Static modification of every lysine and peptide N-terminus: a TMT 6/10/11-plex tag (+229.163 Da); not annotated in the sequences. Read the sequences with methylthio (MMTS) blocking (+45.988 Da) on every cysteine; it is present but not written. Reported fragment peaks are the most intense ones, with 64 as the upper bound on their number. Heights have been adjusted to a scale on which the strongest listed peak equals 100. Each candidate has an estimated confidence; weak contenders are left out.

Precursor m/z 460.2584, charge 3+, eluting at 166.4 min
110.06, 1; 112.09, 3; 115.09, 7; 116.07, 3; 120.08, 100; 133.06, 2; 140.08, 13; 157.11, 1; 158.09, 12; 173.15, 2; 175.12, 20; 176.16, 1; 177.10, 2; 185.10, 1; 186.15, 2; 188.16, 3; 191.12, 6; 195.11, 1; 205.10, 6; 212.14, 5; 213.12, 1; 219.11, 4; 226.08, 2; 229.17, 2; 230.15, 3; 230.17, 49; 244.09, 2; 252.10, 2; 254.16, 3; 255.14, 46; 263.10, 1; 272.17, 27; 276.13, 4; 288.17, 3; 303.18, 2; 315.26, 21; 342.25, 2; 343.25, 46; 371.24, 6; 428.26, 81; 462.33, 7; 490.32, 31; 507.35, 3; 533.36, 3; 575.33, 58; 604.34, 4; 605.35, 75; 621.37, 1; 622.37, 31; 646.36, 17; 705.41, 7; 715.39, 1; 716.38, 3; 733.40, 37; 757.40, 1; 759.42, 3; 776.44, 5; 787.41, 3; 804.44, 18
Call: LFDQAFGVPR
Confidence: 99%
Other candidates: none in contention
Elemental formula: C62[13C]4H100N15[15N]O16
Precursor mass error: -5.4 ppm
Matched intensity: 88%
Measured neutral mass: 1377.753 Da
Order taken from the database: none
Assigned peaks: Imm-R-NH3 = 112.09; Imm-F = 120.08; y1-H2O = 157.11; y1-NH3 = 158.09; y1 = 175.12; int. FG-CO = 177.10; int. AF-CO = 191.12; int. FG = 205.10; int. AF = 219.11; intact tag = 230.17; int. DQ = 244.09; y2-H2O = 254.16; y2-NH3 = 255.14; int. FD = 263.10; y2 = 272.17; int. AFG = 276.13; y5(2+) = 288.17; a1 = 315.26; b1 = 343.25; y3 = 371.24; y4 = 428.26; a2 = 462.33; b2 = 490.32; y5 = 575.33; b3 = 605.35; y6 = 646.36; a4 = 705.41; b4-H2O = 715.39; b4-NH3 = 716.38; b4 = 733.40; y7-NH3 = 757.40; a5 = 776.44; b5-NH3 = 787.41; b5 = 804.44

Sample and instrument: Species listed for the study: Mus musculus and Rattus norvegicus. Protease for the digest: trypsin. The mass spectrometer was Q Exactive HF.